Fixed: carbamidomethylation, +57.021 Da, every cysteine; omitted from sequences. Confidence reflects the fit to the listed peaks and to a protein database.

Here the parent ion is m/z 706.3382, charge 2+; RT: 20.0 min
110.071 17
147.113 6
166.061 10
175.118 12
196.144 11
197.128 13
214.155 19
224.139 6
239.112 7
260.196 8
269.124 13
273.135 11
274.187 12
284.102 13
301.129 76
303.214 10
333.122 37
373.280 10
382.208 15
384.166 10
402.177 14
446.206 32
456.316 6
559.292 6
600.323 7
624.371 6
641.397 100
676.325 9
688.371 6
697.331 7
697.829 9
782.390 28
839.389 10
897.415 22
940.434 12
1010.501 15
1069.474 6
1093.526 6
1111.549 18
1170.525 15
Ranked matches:
1. QLTETYEEDRK - 0.99
PTMs: none; Molecular formula: C59H94N16O24; Theoretical neutral mass: 1410.6627 Da; Mass error: -0.6 ppm; Backbone bonds with an ion: 7 of 10; Protein match: Progesterone-induced-blocking factor 1 (PIBF1, Q8WXW3); Residues: 221-231; Observed mass: 1410.662 Da
Annotated peaks:
147.113 y1
214.155 a2
224.139 b2-H2O
303.214 y2
676.325 y5
697.331 precursor-H2O(2+)
697.829 precursor-NH3(2+)
839.389 y6
940.434 y7
1069.474 y8
1170.525 y9

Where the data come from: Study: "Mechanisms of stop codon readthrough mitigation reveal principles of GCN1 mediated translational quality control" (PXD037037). Organisms in this study: Caenorhabditis elegans and Homo sapiens. Digestion of the proteins employed trypsin. The peptide ions were fragmented by HCD; the mass spectrometer was Q Exactive HF.